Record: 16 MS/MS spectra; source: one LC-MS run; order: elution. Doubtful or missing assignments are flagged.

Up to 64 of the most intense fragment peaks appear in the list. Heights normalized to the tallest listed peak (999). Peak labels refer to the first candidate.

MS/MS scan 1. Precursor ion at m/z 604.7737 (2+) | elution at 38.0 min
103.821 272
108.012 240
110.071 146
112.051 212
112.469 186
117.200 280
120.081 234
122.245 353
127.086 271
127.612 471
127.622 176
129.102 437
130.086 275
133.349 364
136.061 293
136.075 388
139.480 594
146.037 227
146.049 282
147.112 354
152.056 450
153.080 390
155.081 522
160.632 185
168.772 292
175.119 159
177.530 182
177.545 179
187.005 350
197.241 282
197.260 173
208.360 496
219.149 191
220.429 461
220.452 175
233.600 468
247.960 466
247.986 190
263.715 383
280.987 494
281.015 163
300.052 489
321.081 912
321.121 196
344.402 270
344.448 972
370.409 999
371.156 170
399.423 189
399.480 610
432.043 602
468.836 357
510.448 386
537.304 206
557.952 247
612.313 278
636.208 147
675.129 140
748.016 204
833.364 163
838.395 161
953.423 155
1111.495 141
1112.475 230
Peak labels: 155.081 = b2, 129.102 = y1-H2O, 136.075 = imm(Y), 147.112 = y1, 130.086 = y1-NH3, 127.086 = a2, 537.304 = y4, 371.156 = b4, 838.395 = y7, 953.423 = y8, 1111.495 = y10
Hits:
1. PGTDEGDYQVK: probable, 90%
Modified residues: none; Molecular formula: C51H77N13O21; Monoisotopic mass: 1207.5357 Da

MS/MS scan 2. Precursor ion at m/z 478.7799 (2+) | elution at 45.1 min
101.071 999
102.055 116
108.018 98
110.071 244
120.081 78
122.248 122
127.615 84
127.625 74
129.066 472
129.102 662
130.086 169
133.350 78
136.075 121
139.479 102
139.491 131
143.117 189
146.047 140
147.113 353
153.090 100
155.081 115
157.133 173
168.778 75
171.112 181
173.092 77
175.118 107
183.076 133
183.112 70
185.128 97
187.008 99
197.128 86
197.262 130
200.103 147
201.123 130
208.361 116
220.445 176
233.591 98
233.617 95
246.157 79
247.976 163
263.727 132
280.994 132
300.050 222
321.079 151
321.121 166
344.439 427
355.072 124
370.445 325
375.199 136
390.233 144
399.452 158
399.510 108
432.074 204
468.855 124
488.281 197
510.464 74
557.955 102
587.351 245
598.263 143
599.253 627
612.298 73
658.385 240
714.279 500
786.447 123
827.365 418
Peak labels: 101.071 = imm(Q), 587.351 = y5, 658.385 = y6, 488.281 = y4, 143.117 = a2, 171.112 = b2, 375.199 = y3, 786.447 = y7, 102.055 = imm(E), 175.118 = y1, 246.157 = y2
Hits:
1. VAQAVIEAR: probable, 90%
Modified residues: none; Molecular formula: C41H73N13O13; Monoisotopic mass: 955.5451 Da

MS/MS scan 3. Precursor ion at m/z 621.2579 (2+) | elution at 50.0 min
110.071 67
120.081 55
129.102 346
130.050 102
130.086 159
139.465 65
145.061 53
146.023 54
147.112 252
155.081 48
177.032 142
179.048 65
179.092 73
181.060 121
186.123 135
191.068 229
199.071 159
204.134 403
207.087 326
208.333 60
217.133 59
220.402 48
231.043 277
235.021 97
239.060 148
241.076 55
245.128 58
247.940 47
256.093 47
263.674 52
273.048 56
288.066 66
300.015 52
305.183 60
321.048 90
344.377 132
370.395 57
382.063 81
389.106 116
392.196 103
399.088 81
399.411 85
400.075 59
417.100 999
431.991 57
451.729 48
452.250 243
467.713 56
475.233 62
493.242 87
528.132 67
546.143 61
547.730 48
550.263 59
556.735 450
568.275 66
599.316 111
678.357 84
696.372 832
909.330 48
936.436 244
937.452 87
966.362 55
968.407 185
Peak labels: 696.372 = y6, 204.134 = y2, 129.102 = y1-H2O, 147.112 = y1, 452.250 = y4, 130.086 = y1-NH3, 186.123 = y2-H2O, 599.316 = y5, 392.196 = internal PFF, 493.242 = internal PFFT, 678.357 = y6-H2O, 528.132 = b2-H2O, 110.071 = imm(H), 546.143 = b2, 305.183 = y3, 550.263 = internal PFFTG, 120.081 = imm(F)
Hits:
1. C(+305.07)HPFFTGK: probable, 85%
Modified residues: glutathionylation on C1; Molecular formula: C54H76N14O16S2; Monoisotopic mass: 1240.5005 Da

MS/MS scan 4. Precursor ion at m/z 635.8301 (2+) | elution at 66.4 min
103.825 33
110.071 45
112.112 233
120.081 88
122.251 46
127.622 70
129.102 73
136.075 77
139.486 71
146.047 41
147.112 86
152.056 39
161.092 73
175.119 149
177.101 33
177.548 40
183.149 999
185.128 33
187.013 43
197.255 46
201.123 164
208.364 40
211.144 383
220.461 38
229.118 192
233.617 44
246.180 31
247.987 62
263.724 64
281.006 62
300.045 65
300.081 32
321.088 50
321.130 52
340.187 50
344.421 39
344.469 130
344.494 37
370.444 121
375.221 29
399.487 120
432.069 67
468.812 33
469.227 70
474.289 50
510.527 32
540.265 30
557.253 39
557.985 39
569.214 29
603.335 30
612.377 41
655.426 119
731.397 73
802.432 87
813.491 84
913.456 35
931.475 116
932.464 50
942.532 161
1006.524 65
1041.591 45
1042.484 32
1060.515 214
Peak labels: 183.149 = a2, 211.144 = b2, 1060.515 = y10, 229.118 = internal EV, 201.123 = internal EV-CO, 931.475 = y9, 802.432 = y8, 147.112 = y1, 129.102 = y1-H2O, 731.397 = y7, 469.227 = b4, 340.187 = b3, 474.289 = y4, 913.456 = y9-H2O, 246.180 = y2, 603.335 = y5, 540.265 = b5, 375.221 = y3
Hits:
1. (+26.02)-ALEEAGAEVEVK: probable, 85%
Modified residues: an acetaldehyde adduct on the N-terminus; Monoisotopic mass: 1269.6452 Da

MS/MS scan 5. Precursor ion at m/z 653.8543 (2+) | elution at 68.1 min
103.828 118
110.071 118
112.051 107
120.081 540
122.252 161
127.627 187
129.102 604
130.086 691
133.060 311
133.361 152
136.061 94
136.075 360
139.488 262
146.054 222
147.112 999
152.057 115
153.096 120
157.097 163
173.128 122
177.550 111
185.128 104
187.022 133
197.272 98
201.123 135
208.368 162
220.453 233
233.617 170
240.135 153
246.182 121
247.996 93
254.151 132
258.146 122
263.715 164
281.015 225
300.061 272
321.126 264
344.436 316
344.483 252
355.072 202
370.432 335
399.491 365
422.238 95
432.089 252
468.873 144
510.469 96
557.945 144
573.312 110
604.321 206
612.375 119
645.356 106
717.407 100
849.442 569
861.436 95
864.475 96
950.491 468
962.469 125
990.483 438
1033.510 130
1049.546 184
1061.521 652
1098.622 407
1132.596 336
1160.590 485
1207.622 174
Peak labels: 147.112 = y1, 130.086 = y1-NH3, 1061.521 = b11, 129.102 = a2, 849.442 = y8, 1160.590 = b12, 950.491 = y9, 990.483 = b10, 1132.596 = y11-H2O, 604.321 = y12++, 1049.546 = y10, 1207.622 = y12, 157.097 = b2, 240.135 = b3-H2O, 201.123 = internal TV, 173.128 = internal TV-CO, 258.146 = b3, 246.182 = y2
Hits:
1. VGTVTPNVAEAVK, carrying a sodium ion in place of a proton (+21.982 Da) at an undetermined site: probable, 90%

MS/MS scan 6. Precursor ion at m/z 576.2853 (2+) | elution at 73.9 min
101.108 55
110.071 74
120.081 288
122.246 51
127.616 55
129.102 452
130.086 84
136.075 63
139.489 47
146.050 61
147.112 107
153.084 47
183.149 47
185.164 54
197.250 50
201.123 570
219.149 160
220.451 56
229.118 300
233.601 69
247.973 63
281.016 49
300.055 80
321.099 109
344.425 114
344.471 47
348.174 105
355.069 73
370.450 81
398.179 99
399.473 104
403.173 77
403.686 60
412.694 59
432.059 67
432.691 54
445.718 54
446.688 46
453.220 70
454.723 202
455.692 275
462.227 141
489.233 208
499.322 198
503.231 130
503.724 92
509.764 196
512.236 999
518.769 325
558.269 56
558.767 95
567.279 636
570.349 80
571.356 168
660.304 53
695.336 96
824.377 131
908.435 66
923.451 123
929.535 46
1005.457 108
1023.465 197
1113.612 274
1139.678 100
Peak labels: -
Hits: no peptide assigned

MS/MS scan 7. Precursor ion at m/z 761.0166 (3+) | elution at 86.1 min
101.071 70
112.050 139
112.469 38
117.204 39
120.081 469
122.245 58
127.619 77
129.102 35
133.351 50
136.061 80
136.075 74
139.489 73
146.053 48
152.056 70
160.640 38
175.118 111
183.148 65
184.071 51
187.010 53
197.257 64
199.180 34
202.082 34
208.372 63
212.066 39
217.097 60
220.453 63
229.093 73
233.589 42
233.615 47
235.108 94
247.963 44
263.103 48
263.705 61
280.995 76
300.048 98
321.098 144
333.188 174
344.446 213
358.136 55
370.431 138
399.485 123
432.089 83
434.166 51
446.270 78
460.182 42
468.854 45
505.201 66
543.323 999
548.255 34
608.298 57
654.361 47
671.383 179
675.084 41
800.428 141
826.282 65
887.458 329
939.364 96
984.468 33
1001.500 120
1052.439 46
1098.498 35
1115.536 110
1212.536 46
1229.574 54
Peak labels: 543.323 = y5, 120.081 = imm(F), 887.458 = y8, 671.383 = y6, 333.188 = y3, 800.428 = y7, 1001.500 = y9, 175.118 = y1, 1115.536 = y10, 939.364 = b8, 235.108 = a2, 446.270 = y4, 229.093 = internal NN, 101.071 = imm(Q), 505.201 = b5, 826.282 = b7, 358.136 = internal DGNA, 1229.574 = y11, 434.166 = b4, 184.071 = internal NS-H2O, 263.103 = b2, 654.361 = y6-NH3, 1052.439 = b9, 1098.498 = y10-NH3, 548.255 = internal C(+119.00)VLL, 202.082 = internal NS, 984.468 = y9-NH3
Hits:
1. FDGNAC(+119.00)VLLNNNSEQPIGTR: probable, 90%
Modified residues: cysteinylation on C6; Molecular formula: C93H149N29O34S2; Monoisotopic mass: 2280.0263 Da

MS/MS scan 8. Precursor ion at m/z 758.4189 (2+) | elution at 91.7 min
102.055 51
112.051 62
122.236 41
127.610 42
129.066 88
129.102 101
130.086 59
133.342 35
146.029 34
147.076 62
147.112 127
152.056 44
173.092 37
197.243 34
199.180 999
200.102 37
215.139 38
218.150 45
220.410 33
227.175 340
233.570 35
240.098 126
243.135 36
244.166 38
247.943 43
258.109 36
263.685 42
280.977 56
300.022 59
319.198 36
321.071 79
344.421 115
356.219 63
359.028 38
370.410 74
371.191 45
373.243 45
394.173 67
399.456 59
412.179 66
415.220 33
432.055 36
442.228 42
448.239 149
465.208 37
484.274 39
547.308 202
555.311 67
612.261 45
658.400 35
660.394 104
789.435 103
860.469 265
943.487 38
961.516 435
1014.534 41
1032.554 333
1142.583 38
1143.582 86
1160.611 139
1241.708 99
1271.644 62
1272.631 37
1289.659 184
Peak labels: -
Hits: unassigned

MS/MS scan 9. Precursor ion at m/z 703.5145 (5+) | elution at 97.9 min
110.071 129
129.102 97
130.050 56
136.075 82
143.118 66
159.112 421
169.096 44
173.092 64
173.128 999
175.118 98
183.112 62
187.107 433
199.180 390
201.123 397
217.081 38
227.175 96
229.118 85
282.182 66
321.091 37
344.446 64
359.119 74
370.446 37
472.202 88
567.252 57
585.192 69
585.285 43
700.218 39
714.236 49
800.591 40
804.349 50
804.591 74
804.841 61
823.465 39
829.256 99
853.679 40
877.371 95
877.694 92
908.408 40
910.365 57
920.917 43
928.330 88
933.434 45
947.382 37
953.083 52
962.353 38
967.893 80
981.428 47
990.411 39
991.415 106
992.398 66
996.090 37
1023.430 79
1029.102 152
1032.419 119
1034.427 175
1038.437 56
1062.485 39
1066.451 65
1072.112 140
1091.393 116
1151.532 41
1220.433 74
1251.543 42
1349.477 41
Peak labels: 187.107 = b2, 159.112 = a2, 1034.427 = y23+++, 1072.112 = y24+++, 110.071 = imm(H), 1032.419 = y14++, 1091.393 = y6, 829.256 = y4, 175.118 = y1, 877.371 = y19+++, 928.330 = y5, 472.202 = internal LDEN, 136.075 = imm(Y), 1220.433 = y7, 359.119 = internal DEN, 282.182 = b3-H2O, 953.083 = y21+++, 714.236 = y3, 169.096 = b2-H2O, 1349.477 = y8, 853.679 = y18+++, 996.090 = y22+++
Hits:
1. VSILDENIAHDDKPGLYFHEEYVDMC(+305.07)R: probable, 85%
Modified residues: glutathionylation on C26; Molecular formula: C151H225N39O52S3; Monoisotopic mass: 3512.5323 Da

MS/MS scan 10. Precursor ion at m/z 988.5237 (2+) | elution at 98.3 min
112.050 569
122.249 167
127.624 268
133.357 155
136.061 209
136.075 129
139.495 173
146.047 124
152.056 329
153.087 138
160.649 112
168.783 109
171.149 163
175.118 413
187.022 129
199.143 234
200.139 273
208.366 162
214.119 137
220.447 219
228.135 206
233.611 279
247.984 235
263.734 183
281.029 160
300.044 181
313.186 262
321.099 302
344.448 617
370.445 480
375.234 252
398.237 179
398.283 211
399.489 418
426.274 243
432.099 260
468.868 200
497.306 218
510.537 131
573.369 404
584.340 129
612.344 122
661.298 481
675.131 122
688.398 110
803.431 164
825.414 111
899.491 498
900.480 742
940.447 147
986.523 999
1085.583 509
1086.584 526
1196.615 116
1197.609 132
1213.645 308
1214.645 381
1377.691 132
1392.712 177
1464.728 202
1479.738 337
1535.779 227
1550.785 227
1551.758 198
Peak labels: -
Hits: unknown

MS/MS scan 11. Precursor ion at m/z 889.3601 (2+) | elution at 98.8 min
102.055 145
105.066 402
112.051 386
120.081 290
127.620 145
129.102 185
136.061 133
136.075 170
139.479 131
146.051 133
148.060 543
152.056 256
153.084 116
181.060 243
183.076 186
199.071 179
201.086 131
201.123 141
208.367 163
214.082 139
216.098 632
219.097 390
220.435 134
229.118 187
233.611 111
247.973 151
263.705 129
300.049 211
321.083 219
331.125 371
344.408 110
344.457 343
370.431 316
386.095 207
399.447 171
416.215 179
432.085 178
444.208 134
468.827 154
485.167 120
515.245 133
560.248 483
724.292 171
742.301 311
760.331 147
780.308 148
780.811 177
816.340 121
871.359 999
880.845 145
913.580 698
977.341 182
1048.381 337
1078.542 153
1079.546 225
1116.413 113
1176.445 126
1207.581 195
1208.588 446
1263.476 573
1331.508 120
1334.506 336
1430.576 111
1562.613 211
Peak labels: 216.098 = b2, 1263.476 = y11, 148.060 = y1, 219.097 = y2, 331.125 = b3, 1048.381 = y9, 1334.506 = y12, 120.081 = imm(F), 1562.613 = y14, 977.341 = y8, 199.071 = b2-NH3, 416.215 = a4, 102.055 = imm(E), 880.845 = p-NH3++, 444.208 = b4, 515.245 = b5, 201.086 = y2-H2O, 1176.445 = y10, 1331.508 = b12, 1430.576 = b13
Hits:
1. SQDLASQAEESFVEAE, carrying a calcium ion in place of two protons (+37.947 Da) at an undetermined site: probable, 90%

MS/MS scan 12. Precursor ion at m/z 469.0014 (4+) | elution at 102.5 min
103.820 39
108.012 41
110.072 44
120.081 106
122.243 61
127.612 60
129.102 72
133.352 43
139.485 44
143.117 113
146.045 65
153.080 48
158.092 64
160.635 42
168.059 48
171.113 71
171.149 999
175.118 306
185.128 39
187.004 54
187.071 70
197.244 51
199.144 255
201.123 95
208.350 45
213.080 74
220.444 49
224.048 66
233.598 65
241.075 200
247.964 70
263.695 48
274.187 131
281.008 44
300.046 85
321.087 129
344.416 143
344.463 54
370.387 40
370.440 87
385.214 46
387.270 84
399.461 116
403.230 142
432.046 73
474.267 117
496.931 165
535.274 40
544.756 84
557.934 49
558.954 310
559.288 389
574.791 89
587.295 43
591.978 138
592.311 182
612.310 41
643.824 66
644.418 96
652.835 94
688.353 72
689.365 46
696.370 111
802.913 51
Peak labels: -
Hits: no reliable match

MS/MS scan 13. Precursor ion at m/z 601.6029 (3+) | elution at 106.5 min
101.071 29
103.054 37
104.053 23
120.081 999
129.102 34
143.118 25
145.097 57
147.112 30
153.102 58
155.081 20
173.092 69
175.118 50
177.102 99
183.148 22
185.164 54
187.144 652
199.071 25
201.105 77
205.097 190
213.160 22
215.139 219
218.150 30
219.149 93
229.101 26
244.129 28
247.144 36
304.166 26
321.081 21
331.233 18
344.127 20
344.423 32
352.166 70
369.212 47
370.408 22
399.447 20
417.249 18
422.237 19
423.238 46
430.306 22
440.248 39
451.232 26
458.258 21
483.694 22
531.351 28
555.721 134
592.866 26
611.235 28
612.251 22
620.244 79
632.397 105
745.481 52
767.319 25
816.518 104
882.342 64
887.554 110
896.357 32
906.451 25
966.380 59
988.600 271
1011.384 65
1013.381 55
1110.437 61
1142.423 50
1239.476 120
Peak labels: 120.081 = imm(F), 205.097 = b2, 1239.476 = y8, 177.102 = a2, 620.244 = y8++, 352.166 = b3, 1011.384 = y6, 175.118 = y1, 1142.423 = y7, 423.238 = a4, 896.357 = y5, 611.235 = y8-H2O++, 451.232 = b4, 304.166 = internal GFV, 767.319 = y4, 104.053 = imm(M), 344.127 = internal PMD, 417.249 = internal GFVL
Hits:
1. FGFVLPMDEC(+305.07)LAR: probable, 85%
Modified residues: glutathionylation on C10; Molecular formula: C78H119N19O24S3; Monoisotopic mass: 1801.7837 Da

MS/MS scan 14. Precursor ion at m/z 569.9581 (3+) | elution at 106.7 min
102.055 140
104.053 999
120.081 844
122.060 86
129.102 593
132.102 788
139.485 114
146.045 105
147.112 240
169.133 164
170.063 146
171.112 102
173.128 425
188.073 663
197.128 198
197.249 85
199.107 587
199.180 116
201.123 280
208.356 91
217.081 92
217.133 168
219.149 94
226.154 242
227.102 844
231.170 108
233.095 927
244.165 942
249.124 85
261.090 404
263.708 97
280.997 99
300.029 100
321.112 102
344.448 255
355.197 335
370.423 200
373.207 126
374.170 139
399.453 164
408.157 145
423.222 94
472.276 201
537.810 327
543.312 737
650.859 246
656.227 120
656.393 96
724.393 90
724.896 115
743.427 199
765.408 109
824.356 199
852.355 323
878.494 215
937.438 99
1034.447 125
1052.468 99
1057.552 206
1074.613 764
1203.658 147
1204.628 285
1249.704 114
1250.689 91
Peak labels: 104.053 = imm(M), 244.165 = y2, 233.095 = a2, 120.081 = imm(F), 227.102 = internal EP, 543.312 = y5, 129.102 = y1-H2O, 199.107 = internal EP-CO, 173.128 = internal IS-CO, 261.090 = b2, 355.197 = y3-H2O, 852.355 = b7, 201.123 = internal IS, 650.859 = y12++, 226.154 = y2-H2O, 147.112 = y1, 472.276 = y4, 743.427 = y7, 824.356 = a7, 197.128 = internal PV, 169.133 = internal PV-CO, 1203.658 = y11, 408.157 = b3, 102.055 = imm(E), 374.170 = internal EFP, 373.207 = y3, 656.227 = b5, 724.896 = y13++ iso1, 171.112 = internal AV, 1052.468 = b9, 656.393 = y6, 724.393 = y13++
Hits:
1. MEFPEPVISIAVEPK plus a sodium ion in place of a proton (+21.982 Da), site not determined: probable, 90%

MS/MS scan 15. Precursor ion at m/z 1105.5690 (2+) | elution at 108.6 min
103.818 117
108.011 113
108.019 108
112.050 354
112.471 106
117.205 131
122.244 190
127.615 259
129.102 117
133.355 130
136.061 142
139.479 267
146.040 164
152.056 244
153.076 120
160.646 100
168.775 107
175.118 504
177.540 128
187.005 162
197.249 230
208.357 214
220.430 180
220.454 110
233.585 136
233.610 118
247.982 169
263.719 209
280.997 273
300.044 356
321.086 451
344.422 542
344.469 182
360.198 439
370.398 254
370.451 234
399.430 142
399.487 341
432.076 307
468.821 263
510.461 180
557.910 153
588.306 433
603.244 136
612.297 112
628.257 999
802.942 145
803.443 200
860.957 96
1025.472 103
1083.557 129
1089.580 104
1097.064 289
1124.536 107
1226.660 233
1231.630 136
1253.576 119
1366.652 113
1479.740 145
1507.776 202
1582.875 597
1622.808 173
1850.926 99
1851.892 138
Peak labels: -
Hits: no peptide assigned

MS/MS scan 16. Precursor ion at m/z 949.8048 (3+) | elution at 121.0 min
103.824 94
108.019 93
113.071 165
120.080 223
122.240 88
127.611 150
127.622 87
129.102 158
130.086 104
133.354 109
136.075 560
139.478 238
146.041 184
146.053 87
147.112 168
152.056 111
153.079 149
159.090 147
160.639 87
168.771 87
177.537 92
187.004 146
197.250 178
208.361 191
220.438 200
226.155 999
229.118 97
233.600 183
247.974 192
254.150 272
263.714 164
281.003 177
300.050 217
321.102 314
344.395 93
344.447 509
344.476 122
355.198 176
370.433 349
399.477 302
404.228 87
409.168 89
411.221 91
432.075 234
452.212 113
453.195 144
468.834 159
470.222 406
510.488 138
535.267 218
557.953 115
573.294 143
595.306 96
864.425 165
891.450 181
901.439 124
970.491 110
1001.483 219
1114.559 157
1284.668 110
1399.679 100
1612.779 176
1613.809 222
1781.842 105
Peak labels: 226.155 = a2, 136.075 = imm(Y), 470.222 = b4, 254.150 = b2, 120.080 = imm(F), 1001.483 = y8, 535.267 = y4, 355.198 = b3, 147.112 = y1, 113.071 = a1, 864.425 = y7, 129.102 = y1-H2O, 1114.559 = y9, 159.090 = imm(W), 453.195 = b4-NH3, 452.212 = b4-H2O, 970.491 = y18++, 1284.668 = y11, 130.086 = y1-NH3, 1399.679 = y12, 404.228 = y3
Hits:
1. (+26.02)-NLTDYGAFVDLGGVDGLLHITDMAWK: uncertain, 40%

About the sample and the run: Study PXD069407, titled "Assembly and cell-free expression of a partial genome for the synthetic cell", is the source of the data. A multicistronic plasmid carrying several genes relevant to a synthetic cell, forming a partial minimal genome, was expressed in the recombinant PURE cell-free system. Enzyme used for proteolysis: trypsin. Recorded on Q Exactive.